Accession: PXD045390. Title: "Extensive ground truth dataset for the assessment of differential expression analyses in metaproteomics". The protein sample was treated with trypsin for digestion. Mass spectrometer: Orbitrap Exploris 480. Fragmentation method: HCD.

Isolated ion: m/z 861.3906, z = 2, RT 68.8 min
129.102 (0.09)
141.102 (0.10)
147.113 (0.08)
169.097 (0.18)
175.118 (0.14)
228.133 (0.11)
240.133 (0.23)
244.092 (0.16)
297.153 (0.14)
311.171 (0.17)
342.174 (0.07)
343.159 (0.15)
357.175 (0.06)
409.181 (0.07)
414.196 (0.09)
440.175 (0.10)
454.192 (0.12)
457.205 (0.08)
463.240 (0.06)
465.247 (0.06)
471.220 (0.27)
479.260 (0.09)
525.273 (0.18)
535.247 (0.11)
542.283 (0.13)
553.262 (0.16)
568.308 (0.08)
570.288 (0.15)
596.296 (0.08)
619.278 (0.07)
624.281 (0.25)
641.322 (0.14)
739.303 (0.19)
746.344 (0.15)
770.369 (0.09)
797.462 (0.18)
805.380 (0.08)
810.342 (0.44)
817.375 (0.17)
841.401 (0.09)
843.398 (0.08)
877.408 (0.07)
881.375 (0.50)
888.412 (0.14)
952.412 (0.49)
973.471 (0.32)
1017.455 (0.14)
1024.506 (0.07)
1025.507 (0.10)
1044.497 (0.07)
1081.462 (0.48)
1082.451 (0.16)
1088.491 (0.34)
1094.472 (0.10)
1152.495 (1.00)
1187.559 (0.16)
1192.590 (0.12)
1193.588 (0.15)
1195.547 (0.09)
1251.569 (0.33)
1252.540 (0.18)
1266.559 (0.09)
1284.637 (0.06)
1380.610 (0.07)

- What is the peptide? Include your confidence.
  GGINEVAEAAADSQSM[+15.9949]R (0.99)

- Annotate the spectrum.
  175.118 [y1]; 228.133 [b3]; 244.092 [int(NE)]; 342.174 [b4]; 343.159 [int(NEV)]; 357.175 [int(INE)]; 409.181 [y3]; 414.196 [int(GINE)]; 454.192 [b5-NH3]; 471.220 [b5]; 553.262 [b6-NH3]; 570.288 [b6]; 624.281 [y5]; 641.322 [b7]; 739.303 [y6]; 746.344 [y7-CH4SO]; 770.369 [b8]; 810.342 [y7]; 817.375 [y8-CH4SO]; 841.401 [b9]; 881.375 [y8]; 888.412 [y9-CH4SO]; 952.412 [y9]; 1017.455 [y10-CH4SO]; 1081.462 [y10]; 1088.491 [y11-CH4SO]; 1152.495 [y11]; 1187.559 [y12-CH4SO]; 1251.569 [y12]; 1380.610 [y13]

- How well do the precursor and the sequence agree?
  With a calculated m/z of 861.3916, the error comes to -1.1 ppm.

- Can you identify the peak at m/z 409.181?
  What appears at m/z 409.181 is y3, namely the last 3 residues (SMR), charge 1+.

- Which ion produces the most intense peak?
  m/z 1152.495 corresponds to y11, i.e. the last 11 residues (AEAAADSQSMR), charge 1+.

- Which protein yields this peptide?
  PspA family transcriptional regulator-associated protein (pRL120086, Q1M517, Rhizobium johnstonii), residues 13 to 29.